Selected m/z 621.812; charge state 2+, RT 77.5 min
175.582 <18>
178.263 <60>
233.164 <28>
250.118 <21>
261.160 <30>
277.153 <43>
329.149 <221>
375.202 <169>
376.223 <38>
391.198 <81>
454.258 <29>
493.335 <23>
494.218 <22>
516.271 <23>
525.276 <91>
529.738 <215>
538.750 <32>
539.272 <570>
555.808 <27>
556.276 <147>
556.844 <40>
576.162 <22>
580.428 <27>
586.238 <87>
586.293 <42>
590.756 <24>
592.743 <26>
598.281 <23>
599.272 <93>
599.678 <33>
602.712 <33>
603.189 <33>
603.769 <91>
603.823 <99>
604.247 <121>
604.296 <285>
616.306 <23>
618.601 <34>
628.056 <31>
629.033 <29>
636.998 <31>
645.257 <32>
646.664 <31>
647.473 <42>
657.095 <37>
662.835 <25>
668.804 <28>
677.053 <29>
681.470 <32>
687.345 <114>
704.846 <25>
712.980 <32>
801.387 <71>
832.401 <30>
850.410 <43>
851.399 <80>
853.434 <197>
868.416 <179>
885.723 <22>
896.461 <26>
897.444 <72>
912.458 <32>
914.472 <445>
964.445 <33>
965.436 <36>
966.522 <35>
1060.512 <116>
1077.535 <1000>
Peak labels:
* 329.149 = y2 +YF
* 556.276 = y4 +NL
* 868.416 = y7 +PNT
* 261.160 = b2 +LF
* 375.202 = b3 +N
* 586.293 = b5 +PN
* 687.345 = b6 +T
* 801.387 = b7 +N
* 914.472 = b8 +L
* 1077.535 = b9 +Y
* 850.410 = y7-H2O
* 851.399 = y7-NH3
* 964.445 = y8-H2O
* 965.436 = y8-NH3
* 896.461 = b8-H2O
* 897.444 = b8-NH3
* 1060.512 = b9-NH3
* 233.164 = a2
* 277.153 = internal LY
* 391.198 = internal NLY
Peptide: LFNPNTNLYF
Probability: 0.99
PTMs: none
Bonds covered: 7 of 9
Measured neutral mass: 1241.609 Da
Order not fixed by the main ion series: L1-F2, P4-N5

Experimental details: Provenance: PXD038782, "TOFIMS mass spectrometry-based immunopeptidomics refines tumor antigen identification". Derived from Homo sapiens. Sample conditions: extract: HLA ligand immunoaffinity purification; method: Orbitrap Fusion Lumos DDA. The peptides were measured without protease digestion. The peptide ions were fragmented by CID.